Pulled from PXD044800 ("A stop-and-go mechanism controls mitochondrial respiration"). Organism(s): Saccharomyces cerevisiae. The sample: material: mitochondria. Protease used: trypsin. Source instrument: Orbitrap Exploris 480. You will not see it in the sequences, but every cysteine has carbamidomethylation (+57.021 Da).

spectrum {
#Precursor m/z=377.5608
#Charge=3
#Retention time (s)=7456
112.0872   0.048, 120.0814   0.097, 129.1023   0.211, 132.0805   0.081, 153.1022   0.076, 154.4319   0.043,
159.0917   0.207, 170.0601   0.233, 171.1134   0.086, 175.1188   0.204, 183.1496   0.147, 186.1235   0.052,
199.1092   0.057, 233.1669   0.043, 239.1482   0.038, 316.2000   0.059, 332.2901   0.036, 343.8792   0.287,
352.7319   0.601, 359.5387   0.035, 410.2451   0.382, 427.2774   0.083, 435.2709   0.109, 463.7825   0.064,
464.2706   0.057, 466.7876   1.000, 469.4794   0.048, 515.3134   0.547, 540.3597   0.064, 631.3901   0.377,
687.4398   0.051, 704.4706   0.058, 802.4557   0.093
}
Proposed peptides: {"TPLDFLLRR": "firm"}
Modifications: none | Molecular formula: C52H87N15O13 | Theoretical neutral mass: 1129.6608 Da | Mass error: -0.2 ppm | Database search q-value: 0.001 | Source protein: Glycerol-3-phosphate dehydrogenase, mitochondrial (GUT2, P32191)
What each peak is: 112.09 immonium R-17 | 120.08 immonium F | 171.11 a2 | 175.12 y1 | 199.11 b2 | 343.88 y8^3 | 352.73 y5^2 | 410.25 y6^2 | 427.28 y3-17 | 466.79 y7^2 | 515.31 y8^2 | 540.36 y4-17 | 802.46 y6-17